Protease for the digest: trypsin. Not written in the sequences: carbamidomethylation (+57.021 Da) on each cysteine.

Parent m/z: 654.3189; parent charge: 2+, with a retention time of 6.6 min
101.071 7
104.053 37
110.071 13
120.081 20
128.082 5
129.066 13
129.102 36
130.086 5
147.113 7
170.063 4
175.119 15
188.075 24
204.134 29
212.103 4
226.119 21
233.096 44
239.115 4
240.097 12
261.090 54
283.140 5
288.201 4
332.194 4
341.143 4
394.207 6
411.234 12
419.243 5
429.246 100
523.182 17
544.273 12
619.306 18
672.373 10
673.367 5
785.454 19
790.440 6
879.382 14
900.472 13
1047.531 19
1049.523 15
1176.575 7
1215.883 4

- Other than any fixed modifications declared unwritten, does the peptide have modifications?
  No, none to report.

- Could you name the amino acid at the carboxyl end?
  The residue is lysine (K).

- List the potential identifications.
  - MEFDLKDPQGK: very high, 99%

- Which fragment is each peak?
  101.07 imm. Q, 104.05 imm. M, 120.08 imm. F, 129.10 y1-H2O, 130.09 y1-NH3, 147.11 y1, 204.13 y2, 226.12 internal PQ, 233.10 a2, 261.09 b2, 283.14 internal PQG, 332.19 y3, 341.14 internal DPQ, 411.23 y4-H2O, 429.25 y4, 523.18 b4, 544.27 y5, 672.37 y6, 785.45 y7, 879.38 b7, 900.47 y8, 1047.53 y9, 1176.58 y10

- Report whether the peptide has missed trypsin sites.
  Yes; the enzyme missed 1, after K6.

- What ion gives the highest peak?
  The ion y4 gives the peak at m/z 429.246; it corresponds to the last 4 residues (PQGK), charge 1+.

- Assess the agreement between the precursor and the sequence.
  The deviation from the calculated m/z of 654.3186 is +0.4 ppm.

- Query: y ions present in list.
  y1, y2, y3, y4, y5, y6, y7, y8, y9 and y10.